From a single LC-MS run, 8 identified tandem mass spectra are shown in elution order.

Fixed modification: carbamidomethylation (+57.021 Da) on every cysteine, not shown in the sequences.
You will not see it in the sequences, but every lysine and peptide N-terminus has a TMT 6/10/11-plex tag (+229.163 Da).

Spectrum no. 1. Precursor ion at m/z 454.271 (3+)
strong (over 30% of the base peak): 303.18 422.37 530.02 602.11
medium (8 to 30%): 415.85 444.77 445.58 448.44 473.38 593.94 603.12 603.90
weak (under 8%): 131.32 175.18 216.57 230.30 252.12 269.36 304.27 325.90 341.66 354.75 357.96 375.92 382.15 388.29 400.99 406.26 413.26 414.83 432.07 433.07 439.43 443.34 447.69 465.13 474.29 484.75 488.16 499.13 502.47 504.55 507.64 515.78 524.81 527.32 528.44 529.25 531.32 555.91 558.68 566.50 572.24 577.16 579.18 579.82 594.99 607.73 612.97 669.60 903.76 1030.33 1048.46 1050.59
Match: QDKVEQR
Estimated confidence: 98%
Peaks accounted for: 175.18 -> y1+, 303.18 -> y2+, 415.85 -> b3++, 444.77 -> y5++, 448.44 -> precursor-H2O+++, 473.38 -> b2+, 474.29 -> b2+ 13C, 502.47 -> y6++, 530.02 -> b5++, 531.32 -> y4+, 593.94 -> b6++

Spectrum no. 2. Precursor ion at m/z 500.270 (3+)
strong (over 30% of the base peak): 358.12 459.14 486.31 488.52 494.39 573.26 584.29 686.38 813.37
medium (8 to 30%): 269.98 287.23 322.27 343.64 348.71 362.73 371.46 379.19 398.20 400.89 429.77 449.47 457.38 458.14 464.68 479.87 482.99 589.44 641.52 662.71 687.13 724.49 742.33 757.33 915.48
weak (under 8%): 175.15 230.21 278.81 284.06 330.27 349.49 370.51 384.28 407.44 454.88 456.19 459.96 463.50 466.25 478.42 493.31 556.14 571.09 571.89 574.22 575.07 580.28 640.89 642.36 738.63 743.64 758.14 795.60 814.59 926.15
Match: QPEGTALNHFR
Estimated confidence: 99%
Peaks accounted for: 175.15 -> y1+, 230.21 -> y3++, 287.23 -> y4++, 322.27 -> y2+, 330.27 -> a1+, 343.64 -> y5++, 358.12 -> b1+, 362.73 -> b5-H2O++, 379.19 -> y6++, 398.20 -> b6-H2O++, 429.77 -> y7++, 459.14 -> y3+, 459.96 -> y3+ 13C, 494.39 -> precursor-H2O+++, 573.26 -> y4+, 574.22 -> y4+ 13C, 580.28 -> b9-H2O++, 584.29 -> b3+, 589.44 -> b9++, 662.71 -> b10++, 686.38 -> y5+, 742.33 -> b5+, 757.33 -> y6+, 758.14 -> y6+ 13C, 813.37 -> b6+, 915.48 -> y8+

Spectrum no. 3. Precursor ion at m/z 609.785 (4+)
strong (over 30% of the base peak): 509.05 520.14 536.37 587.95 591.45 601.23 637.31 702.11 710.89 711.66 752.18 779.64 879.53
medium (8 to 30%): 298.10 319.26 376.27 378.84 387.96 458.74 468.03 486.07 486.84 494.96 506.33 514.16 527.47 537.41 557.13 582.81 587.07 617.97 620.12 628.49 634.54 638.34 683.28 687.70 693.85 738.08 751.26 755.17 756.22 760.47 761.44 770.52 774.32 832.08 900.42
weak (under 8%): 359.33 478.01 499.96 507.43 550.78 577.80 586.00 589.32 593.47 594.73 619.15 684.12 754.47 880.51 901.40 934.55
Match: EFMNQHWYHCHTCK
Estimated confidence: 99%
Peaks accounted for: 319.26 -> y3++ or b3++, 376.27 -> y1+, 387.96 -> y4++, 506.33 -> b2+, 509.05 -> b6++, 520.14 -> y9+++, 536.37 -> y2+, 537.41 -> y2+ 13C, 617.97 -> y7++, 634.54 -> b12+++, 637.31 -> y3+ or b3+, 683.28 -> b8++, 710.89 -> y8++, 751.26 -> b4+, 752.18 -> b9++, 774.32 -> y4+, 779.64 -> y9++, 832.08 -> b10++, 879.53 -> b5+, 880.51 -> b5+ 13C, 900.42 -> y11++ or b11++, 934.55 -> y5+

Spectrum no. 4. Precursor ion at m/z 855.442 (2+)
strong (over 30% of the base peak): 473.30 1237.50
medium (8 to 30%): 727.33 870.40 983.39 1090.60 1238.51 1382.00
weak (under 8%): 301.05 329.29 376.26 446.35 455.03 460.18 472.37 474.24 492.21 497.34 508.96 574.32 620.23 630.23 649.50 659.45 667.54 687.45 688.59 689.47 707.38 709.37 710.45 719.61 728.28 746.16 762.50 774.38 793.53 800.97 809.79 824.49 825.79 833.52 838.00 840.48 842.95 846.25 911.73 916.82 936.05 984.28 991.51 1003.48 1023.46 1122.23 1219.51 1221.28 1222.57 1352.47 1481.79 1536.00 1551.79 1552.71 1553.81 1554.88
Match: MVNLSGCMDPK
Estimated confidence: 98%
Peaks accounted for: 376.26 -> y1+, 473.30 -> y2+, 474.24 -> y2+ 13C, 574.32 -> b3+, 687.45 -> b4+, 688.59 -> b4+ 13C, 774.38 -> b5+, 991.51 -> b7+, 1023.46 -> y7+, 1219.51 -> b9-H2O+, 1237.50 -> b9+, 1238.51 -> b9+ 13C

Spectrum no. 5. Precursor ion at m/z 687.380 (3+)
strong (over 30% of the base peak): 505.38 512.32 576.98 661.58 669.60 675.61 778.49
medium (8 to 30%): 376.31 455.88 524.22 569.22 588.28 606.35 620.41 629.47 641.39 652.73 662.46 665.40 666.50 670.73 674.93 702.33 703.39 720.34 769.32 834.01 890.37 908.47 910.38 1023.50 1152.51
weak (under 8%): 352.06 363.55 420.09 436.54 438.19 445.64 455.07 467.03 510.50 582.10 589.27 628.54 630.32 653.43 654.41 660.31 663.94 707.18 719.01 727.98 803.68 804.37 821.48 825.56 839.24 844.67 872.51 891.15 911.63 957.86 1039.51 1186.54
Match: GNDIPLALESTNTEK
Estimated confidence: 99%
Peaks accounted for: 376.31 -> y1+, 455.88 -> b7++, 505.38 -> y2+, 512.32 -> b8++, 576.98 -> b9++, 588.28 -> y3-H2O+, 589.27 -> y3-H2O+ 13C, 606.35 -> y3+, 620.41 -> b10++, 629.47 -> b4+, 630.32 -> b4+ 13C, 702.33 -> y4-H2O+, 703.39 -> y4-H2O+ 13C, 719.01 -> b12-H2O++, 720.34 -> y4+, 727.98 -> b12++, 769.32 -> b13-H2O++, 778.49 -> b13++, 804.37 -> y5-NH3+, 834.01 -> b14-H2O++, 890.37 -> y6-H2O+, 908.47 -> y6+, 910.38 -> b7+, 1023.50 -> b8+, 1152.51 -> b9+

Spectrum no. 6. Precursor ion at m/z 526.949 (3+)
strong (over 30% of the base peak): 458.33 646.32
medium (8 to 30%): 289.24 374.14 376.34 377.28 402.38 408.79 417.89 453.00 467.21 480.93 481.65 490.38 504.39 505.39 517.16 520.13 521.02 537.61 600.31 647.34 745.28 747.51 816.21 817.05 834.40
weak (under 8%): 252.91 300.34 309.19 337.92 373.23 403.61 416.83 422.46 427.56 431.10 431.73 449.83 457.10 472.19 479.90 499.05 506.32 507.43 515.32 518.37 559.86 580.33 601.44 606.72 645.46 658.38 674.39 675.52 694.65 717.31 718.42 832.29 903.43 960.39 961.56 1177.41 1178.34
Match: ELQFSVEDINR
Estimated confidence: 99%
Peaks accounted for: 289.24 -> y2+, 373.23 -> y6++, 374.14 -> b4++, 402.38 -> y3+, 408.79 -> b5-H2O++, 416.83 -> y7++, 417.89 -> b5++, 458.33 -> b6-H2O++, 467.21 -> b6++, 472.19 -> b2+, 490.38 -> y8++, 517.16 -> y4+, 521.02 -> precursor-H2O+++, 600.31 -> b3+, 601.44 -> b3+ 13C, 646.32 -> y5+, 647.34 -> y5+ 13C, 745.28 -> y6+, 747.51 -> b4+, 832.29 -> y7+, 834.40 -> b5+, 1177.41 -> b8+, 1178.34 -> b8+ 13C

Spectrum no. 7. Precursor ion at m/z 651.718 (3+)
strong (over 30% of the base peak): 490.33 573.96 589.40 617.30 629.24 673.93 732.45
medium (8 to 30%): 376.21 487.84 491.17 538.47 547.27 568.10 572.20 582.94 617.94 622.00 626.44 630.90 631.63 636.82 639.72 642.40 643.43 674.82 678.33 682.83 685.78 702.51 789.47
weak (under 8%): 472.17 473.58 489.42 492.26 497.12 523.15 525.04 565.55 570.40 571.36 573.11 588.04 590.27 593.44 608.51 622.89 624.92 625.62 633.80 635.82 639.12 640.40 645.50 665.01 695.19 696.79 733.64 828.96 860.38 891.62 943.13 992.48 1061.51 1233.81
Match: SVYVVGSATASLVNK
Estimated confidence: 99%
Peaks accounted for: 376.21 -> y1+, 487.84 -> b8-H2O++, 490.33 -> y2+, 491.17 -> y2+ 13C, 538.47 -> b9-H2O++, 547.27 -> b9++, 571.36 -> y3-H2O+, 573.96 -> b10-H2O++, 582.94 -> b10++, 589.40 -> y3+, 590.27 -> y3+ 13C, 617.30 -> b11-H2O++, 626.44 -> b11++, 673.93 -> b12-H2O++, 678.33 -> b4+, 682.83 -> b12++, 702.51 -> y4+, 732.45 -> b13++, 789.47 -> y5+, 992.48 -> b8+

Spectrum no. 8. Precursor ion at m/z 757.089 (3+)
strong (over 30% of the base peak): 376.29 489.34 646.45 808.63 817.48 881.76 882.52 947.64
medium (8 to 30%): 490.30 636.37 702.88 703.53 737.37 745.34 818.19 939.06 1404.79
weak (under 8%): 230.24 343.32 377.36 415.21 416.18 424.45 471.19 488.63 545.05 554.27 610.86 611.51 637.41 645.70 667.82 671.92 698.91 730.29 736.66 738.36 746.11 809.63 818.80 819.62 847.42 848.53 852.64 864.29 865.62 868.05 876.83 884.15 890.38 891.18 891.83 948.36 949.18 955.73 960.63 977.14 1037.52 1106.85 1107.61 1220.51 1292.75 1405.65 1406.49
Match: LYGDDALENALQTFIK
Estimated confidence: 99%
Peaks accounted for: 343.32 -> b1+, 376.29 -> y1+, 377.36 -> y1+ 13C, 489.34 -> y2+, 490.30 -> y2+ 13C, 610.86 -> b9++, 636.37 -> y3+, 646.45 -> b10++, 702.88 -> b11++, 703.53 -> y10++, 737.37 -> y4+, 738.36 -> y4+ 13C, 808.63 -> b13-H2O++, 817.48 -> b13++, 848.53 -> y5-NH3+, 865.62 -> y5+, 882.52 -> y14++, 891.18 -> b14++, 947.64 -> b15++, 960.63 -> y6-H2O+, 1220.51 -> b9+, 1292.75 -> y9+, 1404.79 -> b11+, 1405.65 -> b11+ 13C

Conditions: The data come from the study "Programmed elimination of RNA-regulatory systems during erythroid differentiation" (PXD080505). Organisms in this study: Homo sapiens and Mus musculus. The study asks how the CTLH (GID) ubiquitin ligase complex, directed by YPEL5, eliminates RNA-regulatory proteins during late erythropoiesis. These runs are the 12 basic reversed-phase fractions of one TMT-multiplexed proteomics experiment on sorted blood reticulocytes, apparently comparing mice deficient in UBE2H or MAEA (CTLH pathway components) with controls. Sample details: material: sorted blood reticulocytes; method: TMT multiplexed, SPS-MS3 with FAIMS; fraction: BPRP fraction 12. For digestion, trypsin was used. For these spectra the fragmentation method was CID. The fragment scans are low resolution (about ±0.5 m/z).